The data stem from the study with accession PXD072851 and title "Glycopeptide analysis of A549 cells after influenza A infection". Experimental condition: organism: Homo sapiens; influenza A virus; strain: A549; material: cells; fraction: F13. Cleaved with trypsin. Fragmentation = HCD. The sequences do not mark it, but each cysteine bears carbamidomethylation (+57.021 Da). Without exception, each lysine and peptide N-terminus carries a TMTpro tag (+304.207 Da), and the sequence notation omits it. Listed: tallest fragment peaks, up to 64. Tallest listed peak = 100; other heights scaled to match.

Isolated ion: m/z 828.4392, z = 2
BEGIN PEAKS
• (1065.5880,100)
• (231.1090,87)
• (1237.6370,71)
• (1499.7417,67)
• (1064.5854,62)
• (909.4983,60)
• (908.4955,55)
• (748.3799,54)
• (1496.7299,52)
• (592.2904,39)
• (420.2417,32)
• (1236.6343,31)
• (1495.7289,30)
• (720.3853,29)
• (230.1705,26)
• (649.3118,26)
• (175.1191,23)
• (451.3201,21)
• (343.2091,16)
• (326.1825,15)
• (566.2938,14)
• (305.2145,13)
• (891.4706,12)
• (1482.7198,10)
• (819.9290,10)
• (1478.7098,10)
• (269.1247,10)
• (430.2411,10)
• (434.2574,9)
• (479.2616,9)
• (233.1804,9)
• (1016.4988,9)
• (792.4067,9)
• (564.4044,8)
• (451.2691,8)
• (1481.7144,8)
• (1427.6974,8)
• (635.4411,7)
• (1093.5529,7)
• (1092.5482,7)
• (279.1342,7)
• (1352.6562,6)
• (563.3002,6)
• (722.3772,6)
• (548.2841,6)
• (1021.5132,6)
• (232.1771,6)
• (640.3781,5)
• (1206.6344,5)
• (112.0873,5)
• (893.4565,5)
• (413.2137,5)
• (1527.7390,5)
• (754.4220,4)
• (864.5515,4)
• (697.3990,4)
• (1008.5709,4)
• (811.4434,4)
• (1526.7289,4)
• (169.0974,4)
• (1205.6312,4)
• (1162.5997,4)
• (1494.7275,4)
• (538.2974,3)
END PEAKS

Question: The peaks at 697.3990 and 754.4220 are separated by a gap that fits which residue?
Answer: gap=57.0230; residue=glycine (G); residue mass=57.0215

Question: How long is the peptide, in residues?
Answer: 15 residues long.

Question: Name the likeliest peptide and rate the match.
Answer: DGDGVPGGGPLSPAR
Confidence in the match: 99%

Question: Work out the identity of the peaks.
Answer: y1 175.12, y3 343.21, y4 430.24, y6 640.38, y7 697.40, y8 754.42, y9 811.44, y10 908.50, y12 1064.59, y14 1236.63, b1 420.24, b3 592.29, b4 649.31, b5 748.38, b9 1016.50, y3-17 326.18, y4-17 413.21, y10-17 891.47, a5 720.39, p-17^2 819.93, internal-PGGG 269.12, internal-PGGGPL 479.26, R-17 immonium 112.09, whole tag 305.21, y10 13C 909.50